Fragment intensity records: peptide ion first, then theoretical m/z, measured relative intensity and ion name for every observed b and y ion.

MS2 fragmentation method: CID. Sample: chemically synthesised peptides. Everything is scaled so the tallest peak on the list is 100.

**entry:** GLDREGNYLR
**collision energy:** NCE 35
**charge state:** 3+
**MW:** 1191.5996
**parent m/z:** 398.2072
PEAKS
511.75	100% "y8++"
171.11	9% "b2"
451.27	7% "y3"
288.20	6% "y2"
454.24	4% "y7++"
226.14	2% "y3++"
371.68	2% "b7++"
453.21	2% "b8++"
286.14	1% "b3"
565.31	1% "y4"

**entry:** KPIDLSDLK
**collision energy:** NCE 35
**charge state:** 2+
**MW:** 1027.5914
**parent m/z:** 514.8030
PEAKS
769.41	100% "b7"
260.20	67% "y2"
900.50	34% "y8"
450.76	19% "y8++"
575.34	11% "y5"
454.27	9% "b4"
690.37	9% "y6"
803.45	9% "y7"
882.49	9% "b8"
385.21	5% "b7++"
226.15	4% "b2"
462.26	3% "y4"
147.11	2% "y1"
339.24	2% "b3"
567.35	2% "b5"
654.38	2% "b6"
402.23	1% "y7++"

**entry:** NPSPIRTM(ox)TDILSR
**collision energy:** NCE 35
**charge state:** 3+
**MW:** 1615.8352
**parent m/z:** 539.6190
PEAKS
659.86	100% "y11++"
703.38	33% "y12++"
212.10	11% "b2"
554.79	11% "y9++"
704.39	10% "y6"
751.90	6% "y13++"
375.24	5% "y3"
488.32	5% "y4"
299.14	4% "b3"
507.76	4% "b9++"
611.33	4% "y10++"
476.74	3% "y8++"
262.15	2% "y2"
352.70	2% "y6++"
457.23	2% "b8++"
565.27	2% "b10++"
603.35	2% "y5"
621.81	2% "b11++"
175.12	1% "y1"
426.22	1% "y7++"

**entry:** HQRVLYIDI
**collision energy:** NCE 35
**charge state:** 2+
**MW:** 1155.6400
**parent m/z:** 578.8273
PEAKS
513.28	100% "b8++"
455.77	38% "b7++"
399.22	22% "b6++"
797.44	13% "b6"
634.38	12% "b5"
910.53	10% "b7"
523.28	7% "y4"
891.53	6% "y7"
1019.59	6% "y8"
247.13	5% "y2"
317.69	3% "b5++"
360.21	3% "y3"
266.12	2% "b2"
422.23	2% "b3"
521.29	2% "b4"
1025.55	2% "b8"

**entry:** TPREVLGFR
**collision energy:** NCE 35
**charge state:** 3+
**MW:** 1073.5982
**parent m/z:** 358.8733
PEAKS
379.21	100% "y3"
583.32	39% "b5"
492.29	35% "y4"
292.16	28% "b5++"
487.28	26% "y8++"
246.65	21% "y4++"
348.71	21% "b6++"
322.19	9% "y2"
438.76	8% "y7++"
484.25	7% "b4"
190.11	5% "y3++"
242.63	4% "b4++"
175.12	3% "y1"
696.40	2% "b6"
296.18	1% "y5++"
377.22	1% "b7++"